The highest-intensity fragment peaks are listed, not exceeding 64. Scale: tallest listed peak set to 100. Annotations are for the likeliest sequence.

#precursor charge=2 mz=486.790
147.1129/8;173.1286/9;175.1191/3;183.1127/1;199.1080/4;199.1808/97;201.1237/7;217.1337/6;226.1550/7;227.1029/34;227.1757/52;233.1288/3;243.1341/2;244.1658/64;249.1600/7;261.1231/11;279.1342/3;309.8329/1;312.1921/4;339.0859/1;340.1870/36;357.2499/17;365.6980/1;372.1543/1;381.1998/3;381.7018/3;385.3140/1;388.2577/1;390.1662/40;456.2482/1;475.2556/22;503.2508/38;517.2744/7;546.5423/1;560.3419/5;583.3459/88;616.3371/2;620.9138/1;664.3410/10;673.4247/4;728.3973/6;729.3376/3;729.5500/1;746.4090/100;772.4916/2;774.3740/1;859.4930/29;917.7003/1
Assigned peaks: 746.4090 is y6 | 199.1808 is a2 | 583.3459 is y5 | 244.1658 is y2 | 227.1757 is b2 | 390.1662 is int(YPE) | 503.2508 is int(LYPE) | 340.1870 is int(PEI) | 227.1029 is int(PE) | 859.4930 is y7 | 357.2499 is y3 | 261.1231 is int(YP) | 147.1129 is y1 | 226.1550 is y2-H2O | 728.3973 is y6-H2O | 199.1080 is int(PE-CO) | 233.1288 is int(YP-CO) | 243.1341 is int(EI) | 616.3371 is b5 | 372.1543 is int(YPE-H2O)
Peptide: ILYPEIPK
Estimated confidence: high, 99%
PTMs: none; Backbone bonds with an ion: 6 of 7; Measured neutral mass: 971.565 Da; Residues whose order the peaks leave open: P4-E5

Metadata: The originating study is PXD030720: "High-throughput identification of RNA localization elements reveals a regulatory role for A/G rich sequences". Sampled organism(s): Mus musculus. Recorded for this sample: material: RNA pull-down eluate from differentiated neuronal cell lysate; extract: desthiobiotinylated RNA affinity purification. The peptides come from proteins digested with trypsin. Instrument = Q Exactive HF. The peak lists were processed by MaxQuant, which moves fragments of known charge to their 1+ m/z.